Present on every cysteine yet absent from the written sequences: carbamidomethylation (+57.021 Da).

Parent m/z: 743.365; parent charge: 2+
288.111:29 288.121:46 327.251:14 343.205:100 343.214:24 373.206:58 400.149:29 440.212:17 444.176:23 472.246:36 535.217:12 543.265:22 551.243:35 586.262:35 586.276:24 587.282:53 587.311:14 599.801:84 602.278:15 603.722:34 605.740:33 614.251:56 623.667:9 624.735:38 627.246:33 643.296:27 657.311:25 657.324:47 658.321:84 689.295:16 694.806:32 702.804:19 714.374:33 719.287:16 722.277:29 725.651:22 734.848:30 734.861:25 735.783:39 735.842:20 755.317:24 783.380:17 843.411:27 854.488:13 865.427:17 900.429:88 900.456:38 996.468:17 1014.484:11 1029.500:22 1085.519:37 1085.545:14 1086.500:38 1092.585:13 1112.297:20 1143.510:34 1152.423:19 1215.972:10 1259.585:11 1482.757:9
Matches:
* TADLGQGEEIEPAR | confident, 99%
PTMs: none
Elemental formula: C61H100N18O25
Backbone bonds with an ion: 8 of 13
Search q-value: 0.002
Protein: Argininosuccinate synthase (argG, Q9ABU1)
Cleavage: one end was not made by the enzyme
Identified fragments:
288.111 29 ?
288.121 46 b_3
327.251 14 ?
343.205 100 y_3
343.214 24 ?
373.206 58 ?
400.149 29 ?
440.212 17 b_5-H2O
444.176 23 ?
472.246 36 y_4
535.217 12 ?
543.265 22 y_10++
551.243 35 ?
586.262 35 ?
586.276 24 b_6
587.282 53 ?
587.311 14 ?
599.801 84 y_11++
602.278 15 ?
603.722 34 ?
605.740 33 ?
614.251 56 ?
623.667 9 ?
624.735 38 ?
627.246 33 ?
643.296 27 b_7
657.311 25 ?
657.324 47 y_12++
658.321 84 ?
689.295 16 ?
694.806 32 ?
702.804 19 ?
714.374 33 y_6
719.287 16 ?
722.277 29 ?
725.651 22 ?
734.848 30 precursor-NH3++
734.861 25 ?
735.783 39 ?
735.842 20 ?
755.317 24 b_8-NH3
783.380 17 ?
843.411 27 y_7
854.488 13 ?
865.427 17 ?
900.429 88 y_8
900.456 38 ?
996.468 17 b_10-H2O
1014.484 11 b_10
1029.500 22 ?
1085.519 37 y_10
1085.545 14 ?
1086.500 38 ?
1092.585 13 ?
1112.297 20 ?
1143.510 34 b_11
1152.423 19 ?
1215.972 10 ?
1259.585 11 ?
1482.757 9 ?

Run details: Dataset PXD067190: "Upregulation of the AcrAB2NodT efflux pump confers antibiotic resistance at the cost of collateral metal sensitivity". The specimen is from Caulobacter vibrioides. Conditions of this sample: material: whole cells (total protein fraction). The digestion used trypsin. Instrument of acquisition: timsTOF Pro.